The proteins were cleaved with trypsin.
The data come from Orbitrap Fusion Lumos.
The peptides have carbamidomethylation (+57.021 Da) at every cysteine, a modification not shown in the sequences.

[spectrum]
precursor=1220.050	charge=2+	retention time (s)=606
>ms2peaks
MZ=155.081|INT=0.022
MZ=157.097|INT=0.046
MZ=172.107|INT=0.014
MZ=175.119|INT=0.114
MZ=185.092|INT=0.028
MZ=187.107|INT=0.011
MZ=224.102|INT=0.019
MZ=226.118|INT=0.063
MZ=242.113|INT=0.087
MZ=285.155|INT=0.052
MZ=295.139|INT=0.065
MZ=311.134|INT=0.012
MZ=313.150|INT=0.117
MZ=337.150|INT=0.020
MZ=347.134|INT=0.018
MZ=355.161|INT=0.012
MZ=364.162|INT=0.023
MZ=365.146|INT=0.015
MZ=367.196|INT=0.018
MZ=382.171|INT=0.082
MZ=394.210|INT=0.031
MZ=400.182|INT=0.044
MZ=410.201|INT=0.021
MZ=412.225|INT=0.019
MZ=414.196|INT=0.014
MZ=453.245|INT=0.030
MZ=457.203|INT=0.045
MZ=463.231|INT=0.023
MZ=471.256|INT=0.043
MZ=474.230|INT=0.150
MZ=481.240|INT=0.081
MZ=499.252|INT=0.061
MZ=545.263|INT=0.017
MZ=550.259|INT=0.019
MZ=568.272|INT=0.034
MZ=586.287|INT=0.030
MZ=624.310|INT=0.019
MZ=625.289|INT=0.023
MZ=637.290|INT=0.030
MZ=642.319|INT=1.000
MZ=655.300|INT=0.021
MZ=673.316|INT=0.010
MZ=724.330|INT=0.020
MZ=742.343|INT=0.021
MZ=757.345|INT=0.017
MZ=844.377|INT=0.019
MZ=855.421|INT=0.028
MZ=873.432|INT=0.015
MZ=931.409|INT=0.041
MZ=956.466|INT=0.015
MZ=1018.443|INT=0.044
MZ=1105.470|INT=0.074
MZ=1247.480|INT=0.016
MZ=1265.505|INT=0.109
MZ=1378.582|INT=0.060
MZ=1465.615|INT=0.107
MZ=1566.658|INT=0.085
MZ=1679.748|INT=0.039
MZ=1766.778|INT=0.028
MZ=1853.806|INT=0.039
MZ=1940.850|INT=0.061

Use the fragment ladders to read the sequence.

Precursor record: m/z 1220.050 | charge 2+ | neutral mass 2438.085 Da.

Series: y; read from: C-terminus; start: water plus a proton (19.018):
y1 175.119: +156.101 = R
y 474.230: +299.111 = unidentified residues
y 545.263: +71.033 = A
y 642.319: +97.056 = P
y 757.345: +115.026 = D
y 844.377: +87.032 = S
y 931.409: +87.032 = S
y 1018.443: +87.034 = S
y 1105.470: +87.027 = S
y 1265.505: +160.035 = C(+57.02)
y 1378.582: +113.077 = L/I
y 1465.615: +87.033 = S
y 1566.658: +101.043 = T
y 1679.748: +113.090 = L/I
y 1766.778: +87.030 = S
y 1853.806: +87.028 = S
y 1940.850: +87.044 = S
The last y ion falls 498.24 short of MH+, which corresponds to unidentified residues

The b ions, taken from the N-terminus, build up from a proton (1.007):
b2 185.092: +184.085 = tentatively P + S, order unknown
b3 242.113: +57.021 = G
b4 313.150: +71.037 = A
b5 400.182: +87.032 = S
b6 499.252: +99.070 = V
b7 586.287: +87.035 = S
b8 673.316: +87.029 = S
b10 873.432: +200.116 = tentatively L/I + S, or T + V, order unknown

The steps fix [gap 184.085]GASVSSSLTSLCSSSSDPA[gap 299.111]R, where a mass stands for residues that they leave open. L stands for leucine or isoleucine, which have the same mass.

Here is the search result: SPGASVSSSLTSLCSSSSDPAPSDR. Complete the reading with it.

SP weighs 184.085, for the gap of 184.085.
PSD weighs 299.112, for the gap of 299.111.
Calculated mass 2438.087 Da; observed 2438.085 Da.

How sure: near certain, 99%
Ions assigned:
155.081	internal PG
157.097	a2
175.119	y1
185.092	b2
187.107	internal SV
224.102	b3-18
226.118	internal PGA
242.113	b3
285.155	a4
295.139	b4-18
313.150	b4
382.171	b5-18
400.182	b5
457.203	y4-17
471.256	a6
474.230	y4
481.240	b6-18
499.252	b6
545.263	y5
568.272	b7-18
586.287	b7
624.310	y6-18
625.289	y6-17
642.319	y6
655.300	b8-18
673.316	b8
742.343	b9-18
757.345	y7
844.377	y8
855.421	b10-18
873.432	b10
931.409	y9
956.466	b11-18
1018.443	y10
1105.470	y11
1247.480	y12-18
1265.505	y12
1378.582	y13
1465.615	y14
1566.658	y15
1679.748	y16
1766.778	y17
1853.806	y18
1940.850	y19